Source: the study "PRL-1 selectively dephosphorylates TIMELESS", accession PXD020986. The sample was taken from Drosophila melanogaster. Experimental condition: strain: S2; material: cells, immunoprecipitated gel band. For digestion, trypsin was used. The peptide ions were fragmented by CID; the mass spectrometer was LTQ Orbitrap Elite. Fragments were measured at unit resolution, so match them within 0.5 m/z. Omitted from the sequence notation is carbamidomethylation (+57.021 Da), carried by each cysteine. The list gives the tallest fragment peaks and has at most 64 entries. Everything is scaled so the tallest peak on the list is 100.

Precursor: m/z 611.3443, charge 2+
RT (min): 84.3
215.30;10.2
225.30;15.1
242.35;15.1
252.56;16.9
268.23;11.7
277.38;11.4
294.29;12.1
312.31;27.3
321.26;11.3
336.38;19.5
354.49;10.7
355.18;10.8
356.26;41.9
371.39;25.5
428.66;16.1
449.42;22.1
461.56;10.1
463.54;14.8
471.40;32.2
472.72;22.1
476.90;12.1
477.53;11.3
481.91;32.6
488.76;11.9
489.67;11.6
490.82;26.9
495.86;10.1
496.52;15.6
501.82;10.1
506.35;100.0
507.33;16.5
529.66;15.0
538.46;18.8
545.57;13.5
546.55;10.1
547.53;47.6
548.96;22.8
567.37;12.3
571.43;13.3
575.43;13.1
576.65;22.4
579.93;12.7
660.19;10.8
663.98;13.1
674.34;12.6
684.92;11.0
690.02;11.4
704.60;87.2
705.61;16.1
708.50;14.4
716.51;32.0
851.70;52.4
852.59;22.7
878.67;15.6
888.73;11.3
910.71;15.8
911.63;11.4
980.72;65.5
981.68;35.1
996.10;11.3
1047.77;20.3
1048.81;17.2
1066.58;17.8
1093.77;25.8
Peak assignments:
312.31 → y2 +HR
449.42 → y3 +H
506.35 → y4 +G
704.60 → y6 +VV
851.70 → y7 +F
980.72 → y8 +E
1093.77 → y9 +L
547.53 → y9^2
242.35 → b2 +KL
371.39 → b3 +E
716.51 → b6 +FVV
910.71 → b8 +GH
1047.77 → b9 +H
294.29 → y2-H2O
225.30 → b2-NH3
507.33 → y4 M+1
705.61 → y6 M+1
852.59 → y7 M+1
911.63 → b8 M+1
981.68 → y8 M+1
1048.81 → b9 M+1
Peptide matches:
* KLEFVVGHHR, confident
Monoisotopic mass: 1220.6778 Da
Species: Drosophila melanogaster
Precursor neutral mass: 1220.674 Da
Order taken from the database: none